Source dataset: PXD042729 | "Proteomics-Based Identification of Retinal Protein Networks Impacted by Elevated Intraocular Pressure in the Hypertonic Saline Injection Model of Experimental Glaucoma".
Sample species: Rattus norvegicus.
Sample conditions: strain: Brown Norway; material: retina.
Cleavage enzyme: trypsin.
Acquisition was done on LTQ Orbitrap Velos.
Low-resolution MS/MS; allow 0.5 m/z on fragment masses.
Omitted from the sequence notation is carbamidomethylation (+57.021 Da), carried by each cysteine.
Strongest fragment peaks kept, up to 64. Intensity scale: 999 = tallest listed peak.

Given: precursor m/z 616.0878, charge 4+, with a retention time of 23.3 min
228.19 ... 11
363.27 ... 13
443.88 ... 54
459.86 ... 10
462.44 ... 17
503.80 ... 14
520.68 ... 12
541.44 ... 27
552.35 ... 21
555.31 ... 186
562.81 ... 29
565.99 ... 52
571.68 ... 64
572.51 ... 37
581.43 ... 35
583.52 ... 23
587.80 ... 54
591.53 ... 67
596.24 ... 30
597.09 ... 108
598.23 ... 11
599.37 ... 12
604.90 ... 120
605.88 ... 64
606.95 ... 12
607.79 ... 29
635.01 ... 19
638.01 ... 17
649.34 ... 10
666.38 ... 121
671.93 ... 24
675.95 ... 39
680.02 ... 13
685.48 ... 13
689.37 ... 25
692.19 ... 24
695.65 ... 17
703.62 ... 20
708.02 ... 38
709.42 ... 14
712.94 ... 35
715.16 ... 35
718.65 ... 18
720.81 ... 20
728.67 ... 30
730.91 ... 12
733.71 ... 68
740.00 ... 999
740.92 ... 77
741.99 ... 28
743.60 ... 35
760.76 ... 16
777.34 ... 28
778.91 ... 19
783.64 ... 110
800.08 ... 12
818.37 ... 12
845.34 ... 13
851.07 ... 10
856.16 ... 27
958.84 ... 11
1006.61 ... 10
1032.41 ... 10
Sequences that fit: {"LRQEDFPPRIVEHPSDVIVSK": 0.80, "QVVCCIGGENLSVAKAAIKSLSR with an M+1 precursor": 0.05, "something else": 0.15}
Another sequence also explains some of the peaks.
Observed mass: 2460.322 Da
Fragment matches, assuming the first: 443.88 [b7^2+], 604.90 [y11^2+], 740.00 [y13^2+], 783.64 [y20^3+]